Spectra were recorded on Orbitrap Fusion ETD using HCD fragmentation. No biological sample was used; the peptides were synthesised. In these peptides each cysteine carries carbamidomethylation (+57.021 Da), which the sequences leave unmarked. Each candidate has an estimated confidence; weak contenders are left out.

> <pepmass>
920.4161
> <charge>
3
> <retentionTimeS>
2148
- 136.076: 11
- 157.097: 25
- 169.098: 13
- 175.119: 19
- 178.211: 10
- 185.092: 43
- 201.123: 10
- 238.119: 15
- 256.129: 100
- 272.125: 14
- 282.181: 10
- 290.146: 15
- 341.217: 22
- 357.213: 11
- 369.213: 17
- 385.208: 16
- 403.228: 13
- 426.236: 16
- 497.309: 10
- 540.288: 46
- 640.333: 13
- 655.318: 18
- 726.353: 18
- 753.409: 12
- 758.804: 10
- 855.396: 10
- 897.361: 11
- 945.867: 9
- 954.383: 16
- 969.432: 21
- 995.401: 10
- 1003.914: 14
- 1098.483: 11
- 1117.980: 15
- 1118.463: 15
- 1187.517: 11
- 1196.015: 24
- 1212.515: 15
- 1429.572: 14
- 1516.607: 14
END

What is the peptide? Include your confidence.
SPALGVDIVNYNSGCNENEADHLDR [high]

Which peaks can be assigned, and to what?
Imm-Y	136.076
a2	157.097
int. PA	169.098
y1	175.119
b2	185.092
b3-H2O	238.119
b3	256.129
int. GVD	272.125
int. PAL	282.181
y2	290.146
a4	341.217
b4	369.213
int. LGVD	385.208
y3	403.228
b5	426.236
y4	540.288
b7	640.333
y5	655.318
y6	726.353
b8	753.409
y13²⁺	758.804
y7	855.396
y15²⁺	897.361
y16-NH3²⁺	945.867
y16²⁺	954.383
y8	969.432
y17-NH3²⁺	995.401
y17²⁺	1003.914
y9	1098.483
y19²⁺	1117.980
y19²⁺ 13C	1118.463
y21²⁺	1196.015
y10	1212.515
y12	1429.572
y13	1516.607

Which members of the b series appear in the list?
b2, b3, b4, b5, b7 and b8.

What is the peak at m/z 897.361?
That's y15²⁺ at m/z 897.361, in other words the last 15 residues (YNSGCNENEADHLDR), charge 2+.